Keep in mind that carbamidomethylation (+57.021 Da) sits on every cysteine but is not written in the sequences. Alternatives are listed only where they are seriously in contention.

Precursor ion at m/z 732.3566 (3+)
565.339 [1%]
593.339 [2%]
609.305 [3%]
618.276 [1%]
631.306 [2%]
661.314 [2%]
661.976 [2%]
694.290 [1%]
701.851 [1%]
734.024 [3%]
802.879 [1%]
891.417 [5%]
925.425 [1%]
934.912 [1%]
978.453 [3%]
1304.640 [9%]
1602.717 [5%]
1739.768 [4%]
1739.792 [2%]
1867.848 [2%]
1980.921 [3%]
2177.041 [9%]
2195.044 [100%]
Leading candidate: TLIQHPASMTHSPYTPEER (0.90)
Chemical formula: C95H147N27O31S
Precursor mass error: +0.1 ppm
Matched intensity: 83%
Taxon: Caulobacter vibrioides
Order not shown by the fragments: T1-L2, P6-H11, P13-Y14, T15-R19
Peak annotations:
- y5, 631.306
- y7, 891.417
- y8, 978.453
- y14, 1602.717
- y15, 1739.792
- y16, 1867.848
- y17, 1980.921
- b5, 593.339
- b11 2+, 609.305
- b12, 1304.640
- y16-H2O 2+, 925.425
- precursor, 2195.044

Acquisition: Sampled organism(s): Caulobacter vibrioides NA1000. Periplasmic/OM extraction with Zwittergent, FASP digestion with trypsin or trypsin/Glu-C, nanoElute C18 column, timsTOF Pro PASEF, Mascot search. The sample: strain: NA1000; medium: PYE. Protease used: trypsin. Source instrument: timsTOF Pro.